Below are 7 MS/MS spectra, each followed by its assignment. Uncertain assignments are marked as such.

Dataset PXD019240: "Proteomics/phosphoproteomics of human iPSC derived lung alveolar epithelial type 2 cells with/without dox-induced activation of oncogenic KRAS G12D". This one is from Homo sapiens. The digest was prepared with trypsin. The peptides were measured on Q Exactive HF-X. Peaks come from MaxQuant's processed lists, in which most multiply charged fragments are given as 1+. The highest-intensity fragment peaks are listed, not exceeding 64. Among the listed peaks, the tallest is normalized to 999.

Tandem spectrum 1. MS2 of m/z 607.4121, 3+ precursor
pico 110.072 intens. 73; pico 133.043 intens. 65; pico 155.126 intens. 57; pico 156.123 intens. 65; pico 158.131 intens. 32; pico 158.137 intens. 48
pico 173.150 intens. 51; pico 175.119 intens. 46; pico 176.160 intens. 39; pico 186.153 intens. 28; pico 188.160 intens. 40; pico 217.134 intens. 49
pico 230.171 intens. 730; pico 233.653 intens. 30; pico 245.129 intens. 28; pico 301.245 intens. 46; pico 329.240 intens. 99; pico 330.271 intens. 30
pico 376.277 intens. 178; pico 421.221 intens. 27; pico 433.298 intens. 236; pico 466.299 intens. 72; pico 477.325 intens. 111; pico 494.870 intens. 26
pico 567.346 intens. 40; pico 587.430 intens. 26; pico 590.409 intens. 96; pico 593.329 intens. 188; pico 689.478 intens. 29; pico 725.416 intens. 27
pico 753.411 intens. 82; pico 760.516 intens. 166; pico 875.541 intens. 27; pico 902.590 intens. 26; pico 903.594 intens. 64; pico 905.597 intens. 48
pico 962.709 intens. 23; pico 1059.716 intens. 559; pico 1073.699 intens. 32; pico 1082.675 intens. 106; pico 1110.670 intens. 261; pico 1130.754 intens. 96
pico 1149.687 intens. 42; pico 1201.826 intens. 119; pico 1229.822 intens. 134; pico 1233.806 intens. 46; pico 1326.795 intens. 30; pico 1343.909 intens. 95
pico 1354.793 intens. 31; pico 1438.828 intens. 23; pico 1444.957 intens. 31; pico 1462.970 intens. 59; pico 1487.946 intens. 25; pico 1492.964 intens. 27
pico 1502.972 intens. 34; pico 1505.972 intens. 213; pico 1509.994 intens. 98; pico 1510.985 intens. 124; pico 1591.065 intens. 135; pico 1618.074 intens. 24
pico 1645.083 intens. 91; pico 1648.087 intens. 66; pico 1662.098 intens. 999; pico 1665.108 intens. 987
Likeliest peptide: (tmt)-K(tmt)K(tmt)DAVLTK(tmt) at M+1 99%
Bond coverage: 7 of 7
Order not shown by the fragments: none
Fragment annotation: whole tag 230.171; y1 376.277; y2 477.325; b1 587.430; y3 590.409; y4 689.478; y5 760.516; y6 875.541; b3 1059.716; b4 1130.754; a5 1201.826; b5 1229.822

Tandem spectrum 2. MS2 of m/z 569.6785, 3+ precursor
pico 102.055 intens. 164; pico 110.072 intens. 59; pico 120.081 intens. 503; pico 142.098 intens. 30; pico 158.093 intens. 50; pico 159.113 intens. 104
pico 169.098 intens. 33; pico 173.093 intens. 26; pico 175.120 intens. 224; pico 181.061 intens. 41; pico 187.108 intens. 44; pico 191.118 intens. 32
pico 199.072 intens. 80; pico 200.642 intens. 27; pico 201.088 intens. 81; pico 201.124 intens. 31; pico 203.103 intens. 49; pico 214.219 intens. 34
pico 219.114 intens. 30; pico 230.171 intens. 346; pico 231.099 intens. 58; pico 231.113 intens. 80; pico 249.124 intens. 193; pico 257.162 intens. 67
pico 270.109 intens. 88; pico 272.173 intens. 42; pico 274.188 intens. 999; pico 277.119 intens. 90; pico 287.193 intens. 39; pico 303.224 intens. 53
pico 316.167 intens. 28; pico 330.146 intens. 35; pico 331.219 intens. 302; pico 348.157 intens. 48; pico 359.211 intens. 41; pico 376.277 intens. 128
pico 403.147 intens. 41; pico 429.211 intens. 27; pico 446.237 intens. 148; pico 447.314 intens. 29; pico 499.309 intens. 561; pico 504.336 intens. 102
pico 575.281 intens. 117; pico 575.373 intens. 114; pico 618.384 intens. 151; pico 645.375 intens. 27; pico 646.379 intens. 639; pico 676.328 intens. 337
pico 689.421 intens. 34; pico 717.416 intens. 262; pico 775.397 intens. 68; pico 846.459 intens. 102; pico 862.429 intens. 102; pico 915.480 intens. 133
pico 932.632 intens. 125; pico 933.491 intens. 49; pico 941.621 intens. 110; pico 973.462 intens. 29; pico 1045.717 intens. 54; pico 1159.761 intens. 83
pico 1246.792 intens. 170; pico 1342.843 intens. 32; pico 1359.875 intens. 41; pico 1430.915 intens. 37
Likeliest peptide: EFALSNLK(tmt)AGAK(tmt) 99%
Precursor error: +0.2 ppm
Bond coverage: 10 of 11
Order not shown by the fragments: E1-F2
Fragment annotation: a1 102.055; immonium F 120.081; whole tag 230.171; a2 249.124; b2 277.119; b3-H2O 330.146; b3 348.157; y1 376.277; y2 447.314; y3 504.336; y4 575.373; b7 775.397; y5 932.632; y6 1045.717; y7 1159.761; y8 1246.792; y9-NH3 1342.843; y9 1359.875; y10 1430.915

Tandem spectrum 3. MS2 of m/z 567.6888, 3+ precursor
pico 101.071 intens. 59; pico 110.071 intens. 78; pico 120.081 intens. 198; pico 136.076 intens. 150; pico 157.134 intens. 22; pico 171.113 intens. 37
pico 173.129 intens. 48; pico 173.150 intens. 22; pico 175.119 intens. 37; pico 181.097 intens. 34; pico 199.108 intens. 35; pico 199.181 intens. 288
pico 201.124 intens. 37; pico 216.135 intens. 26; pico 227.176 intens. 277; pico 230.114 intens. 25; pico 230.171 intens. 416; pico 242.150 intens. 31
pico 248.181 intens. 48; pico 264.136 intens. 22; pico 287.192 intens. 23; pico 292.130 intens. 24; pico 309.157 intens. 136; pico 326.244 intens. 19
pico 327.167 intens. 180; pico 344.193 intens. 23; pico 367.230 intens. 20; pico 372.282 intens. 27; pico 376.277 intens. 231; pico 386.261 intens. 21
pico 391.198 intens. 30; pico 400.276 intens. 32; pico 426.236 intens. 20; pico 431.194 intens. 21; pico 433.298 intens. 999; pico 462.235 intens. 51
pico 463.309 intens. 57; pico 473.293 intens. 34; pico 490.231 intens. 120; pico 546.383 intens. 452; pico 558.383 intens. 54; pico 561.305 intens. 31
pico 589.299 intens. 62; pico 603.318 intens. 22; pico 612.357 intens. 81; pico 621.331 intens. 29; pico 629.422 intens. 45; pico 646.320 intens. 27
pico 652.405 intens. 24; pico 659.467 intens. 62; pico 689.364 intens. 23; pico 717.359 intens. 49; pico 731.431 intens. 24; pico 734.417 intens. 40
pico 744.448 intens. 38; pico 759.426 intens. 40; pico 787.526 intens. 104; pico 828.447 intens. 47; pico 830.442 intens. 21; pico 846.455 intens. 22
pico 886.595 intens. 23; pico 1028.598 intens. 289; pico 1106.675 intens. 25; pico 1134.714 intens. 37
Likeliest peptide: LLVPTQYVGAIIGK(tmt) 99%
Precursor error: +0.4 ppm
Bond coverage: 9 of 13
Order not shown by the fragments: P4-Q6, G9-A10
Fragment annotation: immonium Q 101.071; immonium Y 136.076; int. IG 171.113; int. PT-H2O 181.097; int. PT 199.108; a2 199.181; b2 227.176; int. TQ 230.114; whole tag 230.171; int. GAI 242.150; int. QY-CO 264.136; int. QY 292.130; int. PTQ-H2O 309.157; b3 326.244; int. PTQ 327.167; y1 376.277; int. QYV 391.198; int. VPTQ 426.236; y2 433.298; int. PTQY 490.231; y3 546.383; int. PTQYV 589.299; int. PTQYVG 646.320; b6 652.405; y4 659.467; y6 787.526; y7 886.595

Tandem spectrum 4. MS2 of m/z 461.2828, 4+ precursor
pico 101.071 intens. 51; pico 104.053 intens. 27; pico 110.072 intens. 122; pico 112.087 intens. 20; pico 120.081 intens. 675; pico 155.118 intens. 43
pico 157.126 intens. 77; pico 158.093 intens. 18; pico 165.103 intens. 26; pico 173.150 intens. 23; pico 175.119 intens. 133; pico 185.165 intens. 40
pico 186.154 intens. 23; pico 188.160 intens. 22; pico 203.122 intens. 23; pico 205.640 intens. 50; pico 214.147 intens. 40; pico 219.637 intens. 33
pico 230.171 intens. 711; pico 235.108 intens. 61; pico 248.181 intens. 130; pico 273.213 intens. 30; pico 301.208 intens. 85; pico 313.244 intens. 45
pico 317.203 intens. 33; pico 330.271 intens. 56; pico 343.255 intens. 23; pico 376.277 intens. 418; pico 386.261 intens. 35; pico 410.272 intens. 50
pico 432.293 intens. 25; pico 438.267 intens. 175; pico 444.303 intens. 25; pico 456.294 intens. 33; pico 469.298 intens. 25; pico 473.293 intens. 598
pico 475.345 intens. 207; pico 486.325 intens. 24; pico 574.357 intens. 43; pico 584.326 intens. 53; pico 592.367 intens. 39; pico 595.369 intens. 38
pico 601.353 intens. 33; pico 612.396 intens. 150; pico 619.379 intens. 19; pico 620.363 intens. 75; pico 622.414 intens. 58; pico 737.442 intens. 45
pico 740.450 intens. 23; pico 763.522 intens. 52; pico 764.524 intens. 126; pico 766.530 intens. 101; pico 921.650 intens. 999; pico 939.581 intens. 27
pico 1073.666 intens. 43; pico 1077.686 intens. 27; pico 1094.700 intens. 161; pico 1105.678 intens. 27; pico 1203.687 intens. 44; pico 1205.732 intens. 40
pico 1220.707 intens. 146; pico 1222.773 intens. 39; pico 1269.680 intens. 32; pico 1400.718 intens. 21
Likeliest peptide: K(tmt)DFQK(tmt)DFVK(tmt) 65% / (tmt)-KDFQK(tmt)DFVK(tmt) 30%
Fragment annotation (best match): immonium Q 101.071; immonium F 120.081; whole tag 230.171; a1 330.271; y1 376.277; b2 473.293; y2 475.345; a3 592.367; int. QK(tmt)D 601.353; b3 620.363; y3 622.414; y4 737.442; a5 1077.686; y5 1094.700; b5 1105.678; b6-NH3 1203.687; y6-NH3 1205.732; b6 1220.707

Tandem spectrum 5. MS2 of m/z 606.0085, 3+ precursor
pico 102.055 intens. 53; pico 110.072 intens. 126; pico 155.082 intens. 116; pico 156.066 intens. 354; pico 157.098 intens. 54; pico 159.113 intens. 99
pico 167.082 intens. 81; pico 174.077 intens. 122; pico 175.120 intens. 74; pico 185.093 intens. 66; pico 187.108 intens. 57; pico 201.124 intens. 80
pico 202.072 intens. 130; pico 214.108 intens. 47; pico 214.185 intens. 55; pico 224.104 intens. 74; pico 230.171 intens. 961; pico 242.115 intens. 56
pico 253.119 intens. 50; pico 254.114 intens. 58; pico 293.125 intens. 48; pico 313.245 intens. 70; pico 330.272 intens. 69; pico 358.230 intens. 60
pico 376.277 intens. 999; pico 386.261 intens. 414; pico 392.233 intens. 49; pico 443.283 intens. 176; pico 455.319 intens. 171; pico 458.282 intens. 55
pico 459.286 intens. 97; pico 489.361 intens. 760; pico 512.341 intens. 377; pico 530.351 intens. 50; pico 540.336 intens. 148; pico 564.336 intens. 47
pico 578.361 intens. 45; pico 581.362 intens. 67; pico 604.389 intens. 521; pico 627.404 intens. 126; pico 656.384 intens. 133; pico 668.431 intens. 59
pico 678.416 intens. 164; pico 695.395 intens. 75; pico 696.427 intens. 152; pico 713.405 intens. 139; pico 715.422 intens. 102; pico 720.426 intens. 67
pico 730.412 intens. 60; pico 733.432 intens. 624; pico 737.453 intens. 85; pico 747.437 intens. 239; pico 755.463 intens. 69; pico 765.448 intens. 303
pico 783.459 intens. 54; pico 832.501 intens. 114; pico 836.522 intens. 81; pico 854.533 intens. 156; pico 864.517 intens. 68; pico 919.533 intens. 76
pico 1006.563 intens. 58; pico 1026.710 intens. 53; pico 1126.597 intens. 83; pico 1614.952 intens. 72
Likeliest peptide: (tmt)-TPK(succ)GPSSVEDIK(tmt) 85% / anything else 15%
Precursor error: +0.3 ppm
Bond coverage: 9 of 11
Order not shown by the fragments: T1-K3
Fragment annotation: immonium E 102.055; int. GPS-H2O 224.104; whole tag 230.171; int. GPS 242.115; y1 376.277; y2 489.361; y3 604.389; b3 656.384; b4-H2O 695.395; b4 713.405; y4-H2O 715.422; y4 733.432; y5 832.501; y6 919.533; y7 1006.563

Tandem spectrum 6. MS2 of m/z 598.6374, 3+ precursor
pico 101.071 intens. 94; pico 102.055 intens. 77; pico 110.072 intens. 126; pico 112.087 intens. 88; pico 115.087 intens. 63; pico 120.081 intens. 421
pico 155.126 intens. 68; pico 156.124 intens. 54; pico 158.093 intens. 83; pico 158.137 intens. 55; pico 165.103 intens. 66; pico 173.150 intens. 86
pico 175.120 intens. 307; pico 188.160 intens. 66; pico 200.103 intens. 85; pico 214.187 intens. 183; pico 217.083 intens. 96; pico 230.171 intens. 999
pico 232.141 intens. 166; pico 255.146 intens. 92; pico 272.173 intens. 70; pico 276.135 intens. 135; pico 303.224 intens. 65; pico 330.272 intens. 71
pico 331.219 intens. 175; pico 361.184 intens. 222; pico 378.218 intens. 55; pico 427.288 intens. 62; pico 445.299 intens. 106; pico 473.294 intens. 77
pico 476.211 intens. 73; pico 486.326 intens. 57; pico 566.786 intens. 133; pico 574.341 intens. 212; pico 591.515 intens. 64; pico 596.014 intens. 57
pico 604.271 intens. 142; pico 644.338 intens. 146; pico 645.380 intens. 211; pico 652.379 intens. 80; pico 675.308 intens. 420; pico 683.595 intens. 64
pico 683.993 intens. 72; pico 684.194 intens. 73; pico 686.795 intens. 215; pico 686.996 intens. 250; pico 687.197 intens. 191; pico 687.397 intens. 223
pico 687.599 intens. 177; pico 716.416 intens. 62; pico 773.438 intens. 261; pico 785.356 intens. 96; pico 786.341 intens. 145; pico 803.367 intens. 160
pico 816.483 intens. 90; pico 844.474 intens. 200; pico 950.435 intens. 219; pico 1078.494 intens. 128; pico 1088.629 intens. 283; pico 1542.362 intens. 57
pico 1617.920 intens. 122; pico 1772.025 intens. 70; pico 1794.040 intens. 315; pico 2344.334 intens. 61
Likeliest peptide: K(tmt)SEAAGAFQAQDEGR 95%
Precursor error: -0.2 ppm
Bond coverage: 13 of 14
Order not shown by the fragments: K1-S2
Fragment annotation: immonium Q 101.071; immonium E 102.055; immonium R-NH3 112.087; immonium F 120.081; y1-NH3 158.093; y1 175.120; int. QA 200.103; int. SE 217.083; whole tag 230.171; y2 232.141; int. FQ 276.135; a1 330.272; y3 361.184; b6-H2O(2+) 378.218; b2-H2O 427.288; b2 445.299; y4 476.211; b3 574.341; y5 604.271; b4 645.380; y6 675.308; b5 716.416; b6 773.438; y7-H2O 785.356; y7-NH3 786.341; y7 803.367; a7 816.483; b7 844.474; y8 950.435; y10 1078.494

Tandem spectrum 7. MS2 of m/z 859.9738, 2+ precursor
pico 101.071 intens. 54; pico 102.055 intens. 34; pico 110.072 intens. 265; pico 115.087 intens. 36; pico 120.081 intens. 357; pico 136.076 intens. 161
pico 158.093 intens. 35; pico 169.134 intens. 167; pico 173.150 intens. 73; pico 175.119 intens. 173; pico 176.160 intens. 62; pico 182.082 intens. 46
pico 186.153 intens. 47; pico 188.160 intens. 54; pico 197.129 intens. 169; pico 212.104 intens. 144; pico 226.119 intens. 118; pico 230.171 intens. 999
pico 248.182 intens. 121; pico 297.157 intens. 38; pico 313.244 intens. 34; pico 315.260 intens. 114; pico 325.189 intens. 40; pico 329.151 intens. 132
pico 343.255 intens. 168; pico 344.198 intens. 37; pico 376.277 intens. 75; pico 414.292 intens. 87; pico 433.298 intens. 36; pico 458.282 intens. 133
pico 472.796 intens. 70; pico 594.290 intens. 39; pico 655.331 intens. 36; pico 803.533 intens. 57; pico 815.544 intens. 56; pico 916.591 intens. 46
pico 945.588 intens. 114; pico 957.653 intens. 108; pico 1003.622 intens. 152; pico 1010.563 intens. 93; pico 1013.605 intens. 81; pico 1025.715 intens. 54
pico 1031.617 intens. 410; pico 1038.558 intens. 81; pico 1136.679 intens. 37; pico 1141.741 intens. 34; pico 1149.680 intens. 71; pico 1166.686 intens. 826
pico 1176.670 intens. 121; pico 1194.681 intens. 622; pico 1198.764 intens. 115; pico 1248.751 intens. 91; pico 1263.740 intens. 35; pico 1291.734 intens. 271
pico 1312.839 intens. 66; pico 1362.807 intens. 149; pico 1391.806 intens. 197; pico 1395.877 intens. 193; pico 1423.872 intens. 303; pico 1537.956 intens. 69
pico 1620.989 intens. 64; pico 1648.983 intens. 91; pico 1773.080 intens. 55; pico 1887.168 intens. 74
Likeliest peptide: (tmt)-LDK(tmt)ESYPVFY 99%
Precursor error: -0.1 ppm
Bond coverage: 8 of 9
Order not shown by the fragments: E4-S5
Fragment annotation: immonium E 102.055; immonium F 120.081; immonium Y 136.076; y1 182.082; whole tag 230.171; a1 315.260; y2 329.151; b1 343.255; int. PVF 344.198; b2 458.282; b3 815.544; a5 1003.622; b5-H2O 1013.605; b5 1031.617; a6 1166.686; b6-H2O 1176.670; b6 1194.681; a7 1263.740; b7 1291.734